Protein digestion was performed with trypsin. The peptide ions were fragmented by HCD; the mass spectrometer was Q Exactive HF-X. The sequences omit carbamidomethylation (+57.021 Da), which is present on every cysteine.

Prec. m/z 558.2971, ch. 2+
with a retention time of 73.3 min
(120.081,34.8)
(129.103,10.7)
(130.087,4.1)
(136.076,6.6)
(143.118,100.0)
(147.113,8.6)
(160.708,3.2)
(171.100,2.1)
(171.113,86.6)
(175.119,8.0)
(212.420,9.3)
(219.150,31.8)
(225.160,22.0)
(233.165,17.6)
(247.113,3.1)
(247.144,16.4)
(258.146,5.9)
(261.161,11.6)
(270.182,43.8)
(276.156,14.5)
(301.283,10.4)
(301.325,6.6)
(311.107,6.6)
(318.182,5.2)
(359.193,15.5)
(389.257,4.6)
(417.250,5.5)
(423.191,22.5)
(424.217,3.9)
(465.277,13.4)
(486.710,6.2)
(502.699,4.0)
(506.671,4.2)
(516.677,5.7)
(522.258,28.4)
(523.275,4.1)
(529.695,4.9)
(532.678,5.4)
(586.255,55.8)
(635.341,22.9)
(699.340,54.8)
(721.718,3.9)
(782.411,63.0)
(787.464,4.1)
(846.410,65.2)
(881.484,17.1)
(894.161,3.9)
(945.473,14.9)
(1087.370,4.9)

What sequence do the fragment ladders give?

The neutral mass calculated from the precursor m/z 558.2971 and charge 2+ is 1114.580 Da.

y ions in order from the C-terminus, measured from water plus a proton (19.018):
y1 147.113: +128.095 = K
y2 276.156: +129.043 = E
y3 423.191: +147.035 = M(+15.99)
y4 586.255: +163.064 = Y
y5 699.340: +113.085 = L/I
y6 846.410: +147.070 = F
y7 945.473: +99.063 = V
Gap between the last y ion and the whole peptide (MH+): 170.11 = a gap that may be A + V, or G + L/I (this step gives no order)

b ions, from the N-terminus, starting at a proton (1.007):
b2 171.113: +170.106 = a gap that may be A + V, or G + L/I (this step gives no order)
b3 270.182: +99.069 = V
b4 417.250: +147.068 = F

These singly charged ions give only part of the sequence: {170.106}VFLYM(ox)EK. Each L may be isoleucine.

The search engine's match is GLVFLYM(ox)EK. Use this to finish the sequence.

170.106: GL, 170.106 by calculation
Calculated mass 1114.573 Da; observed 1114.580 Da.

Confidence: 0.99
Matched peaks: 147.113 y(1), 276.156 y(2), 423.191 y(3), 586.255 y(4), 699.340 y(5), 846.410 y(6), 945.473 y(7), 171.113 b(2), 270.182 b(3), 417.250 b(4), 129.103 y(1)-H2O, 130.087 y(1)-NH3, 258.146 y(2)-H2O, 359.193 y(3)-CH4SO, 522.258 y(4)-CH4SO, 635.341 y(5)-CH4SO, 782.411 y(6)-CH4SO, 881.484 y(7)-CH4SO, 143.118 a(2), 389.257 a(4), 219.150 int. VF-CO, 233.165 int. FL-CO, 247.144 int. VF, 261.161 int. FL, 311.107 int. YM(ox), 120.081 immonium F, 136.076 immonium Y